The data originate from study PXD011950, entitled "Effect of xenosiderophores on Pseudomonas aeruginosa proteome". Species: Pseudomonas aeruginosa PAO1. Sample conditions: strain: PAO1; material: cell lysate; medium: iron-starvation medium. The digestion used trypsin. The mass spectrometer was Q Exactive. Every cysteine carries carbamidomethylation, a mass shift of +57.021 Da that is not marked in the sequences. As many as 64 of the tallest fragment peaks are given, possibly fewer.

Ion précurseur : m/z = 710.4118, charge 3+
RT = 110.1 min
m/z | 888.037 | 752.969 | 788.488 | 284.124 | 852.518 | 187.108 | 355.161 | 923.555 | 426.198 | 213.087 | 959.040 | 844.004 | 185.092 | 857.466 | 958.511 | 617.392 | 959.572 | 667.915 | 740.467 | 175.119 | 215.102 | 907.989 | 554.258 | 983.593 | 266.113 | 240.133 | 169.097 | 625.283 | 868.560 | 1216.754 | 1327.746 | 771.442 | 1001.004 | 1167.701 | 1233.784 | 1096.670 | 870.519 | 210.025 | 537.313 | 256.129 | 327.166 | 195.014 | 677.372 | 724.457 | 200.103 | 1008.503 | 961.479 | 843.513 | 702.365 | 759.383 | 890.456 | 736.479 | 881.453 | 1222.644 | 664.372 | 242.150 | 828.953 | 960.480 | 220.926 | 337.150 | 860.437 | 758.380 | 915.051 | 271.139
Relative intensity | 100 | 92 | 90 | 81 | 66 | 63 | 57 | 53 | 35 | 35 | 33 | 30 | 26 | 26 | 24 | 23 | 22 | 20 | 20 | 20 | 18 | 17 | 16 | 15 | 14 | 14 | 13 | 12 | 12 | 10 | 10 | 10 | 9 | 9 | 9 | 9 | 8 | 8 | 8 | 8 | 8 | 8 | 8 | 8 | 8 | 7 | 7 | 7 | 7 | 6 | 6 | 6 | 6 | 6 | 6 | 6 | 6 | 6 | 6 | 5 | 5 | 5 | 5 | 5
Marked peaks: 175.12: y1 | 1233.78: y11 | 617.39: y11++ | 667.92: y12++ | 724.46: y13++ | 752.97: y14++ | 788.49: y15++ | 852.52: y16++ | 888.04: y17++ | 923.56: y18++ | 213.09: b2 | 284.12: b3 | 355.16: b4 | 426.20: b5 | 554.26: b6 | 736.48: y6-NH3 | 1216.75: y11-NH3 | 843.51: y16-H2O++ | 844.00: y16-NH3++ | 266.11: b3-H2O | 337.15: b4-H2O | 185.09: a2 | 256.13: a3 | 327.17: a4 | 169.10: internal PA | 200.10: internal AQ | 240.13: internal PAA | 242.15: internal QL | 271.14: internal AAQ
Peptide matches:
  DPAAAQAGITPAAQLPVLLRR | 0.99
Chemical formula: C94H161N29O27
Precursor error: +0.9 ppm
Matched intensity: 67%
Bond coverage: 10 of 20
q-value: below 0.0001
From protein: Acyl-homoserine lactone acylase PvdQ (pvdQ, Q9I194)
Measured neutral mass: 2128.214 Da
Apparently also in the isolation window: DVTTGDTLCAIDKPIILER, 3+, precursor 710.71. Ions: 215.10: b2 | 740.47: y6 | 868.56: y7 | 983.59: y8 | 1096.67: y9 | 1167.70: y10 | 1327.75: y11